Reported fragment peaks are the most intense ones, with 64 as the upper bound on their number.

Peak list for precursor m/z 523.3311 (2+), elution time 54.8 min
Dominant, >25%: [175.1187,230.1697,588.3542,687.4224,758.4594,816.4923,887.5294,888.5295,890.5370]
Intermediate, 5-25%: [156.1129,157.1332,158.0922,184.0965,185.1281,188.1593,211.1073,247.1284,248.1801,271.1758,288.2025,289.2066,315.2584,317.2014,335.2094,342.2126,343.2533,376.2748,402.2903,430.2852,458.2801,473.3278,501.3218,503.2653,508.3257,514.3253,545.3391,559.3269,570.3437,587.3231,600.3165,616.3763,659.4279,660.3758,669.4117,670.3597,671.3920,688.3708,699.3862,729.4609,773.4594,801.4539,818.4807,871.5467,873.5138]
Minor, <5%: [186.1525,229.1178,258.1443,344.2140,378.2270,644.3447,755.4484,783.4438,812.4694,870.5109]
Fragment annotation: y1 = 175.1187 | y2 = 288.2025 | y5 = 545.3391 | y6 = 616.3763 | y7 = 729.4609 | b1 = 317.2014 | b2 = 430.2852 | b3 = 501.3218 | b4 = 588.3542 | b5 = 687.4224 | b6 = 758.4594 | b7 = 871.5467 | y1-NH3 = 158.0922 | y2-NH3 = 271.1758 | y3-NH3 = 342.2126 | b4-H2O = 570.3437 | b5-H2O = 669.4117 | a1 = 289.2066 | a2 = 402.2903 | a3 = 473.3278 | a5 = 659.4279 | p-H2O^2+ = 514.3253 | int(LA-CO) = 157.1332 | int(LA) = 185.1281 | int(ASV) = 258.1443 | intact tag = 230.1697
Best match: (tmt)-SLASVALR
Assignment confidence: 99%
Could also be: n/a
Calculated mass: 1044.6494 Da | Explained intensity: 55% | Species: Drosophila melanogaster | Residues the ladder does not order: none

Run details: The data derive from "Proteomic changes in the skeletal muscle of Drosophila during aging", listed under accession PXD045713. The biological source of the sample is Drosophila melanogaster. The sample: run type: fraction series; strain: w1118; material: thorax (skeletal muscle), male; mixed conditions: age 1 week and 8 weeks; fraction: 2. Peptides were generated by digestion with trypsin. Instrument and fragmentation method: Orbitrap Fusion, HCD.